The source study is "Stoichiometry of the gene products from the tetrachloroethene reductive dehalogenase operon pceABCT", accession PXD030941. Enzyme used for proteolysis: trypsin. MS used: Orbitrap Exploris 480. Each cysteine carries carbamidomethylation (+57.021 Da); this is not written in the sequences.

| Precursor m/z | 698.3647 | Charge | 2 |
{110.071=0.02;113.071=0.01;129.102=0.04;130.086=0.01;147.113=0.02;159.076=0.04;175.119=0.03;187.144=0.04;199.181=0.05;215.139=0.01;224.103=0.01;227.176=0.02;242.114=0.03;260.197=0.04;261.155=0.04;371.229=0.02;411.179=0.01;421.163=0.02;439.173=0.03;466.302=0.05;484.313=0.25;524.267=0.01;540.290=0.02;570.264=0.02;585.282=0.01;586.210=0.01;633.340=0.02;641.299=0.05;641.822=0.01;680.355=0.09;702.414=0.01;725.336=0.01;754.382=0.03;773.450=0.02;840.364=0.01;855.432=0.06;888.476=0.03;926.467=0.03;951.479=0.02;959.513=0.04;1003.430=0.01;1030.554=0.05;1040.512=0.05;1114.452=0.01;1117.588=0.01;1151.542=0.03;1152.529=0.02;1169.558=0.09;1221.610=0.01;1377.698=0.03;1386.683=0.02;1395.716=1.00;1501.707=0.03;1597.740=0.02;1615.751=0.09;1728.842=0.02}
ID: LIENATIAHEER [firm]
Mods: none | Molecular formula: C59H98N18O21 | Calculated mass: 1394.7154 Da | Intensity explained: 55% | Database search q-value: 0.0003
Peak annotations: 110.071 -> Imm-H | 175.119 -> y1+ | 199.181 -> a2+ | 227.176 -> b2+ | 524.267 -> b5-NH3+ | 570.264 -> y4+ | 585.282 -> y10++ | 641.299 -> y5+ | 641.822 -> y11++ | 754.382 -> y6+ | 855.432 -> y7+ | 926.467 -> y8+ | 1040.512 -> y9+ | 1151.542 -> y10-H2O+ | 1152.529 -> y10-NH3+ | 1169.558 -> y10+ | 1221.610 -> b11+ | 1395.716 -> prec+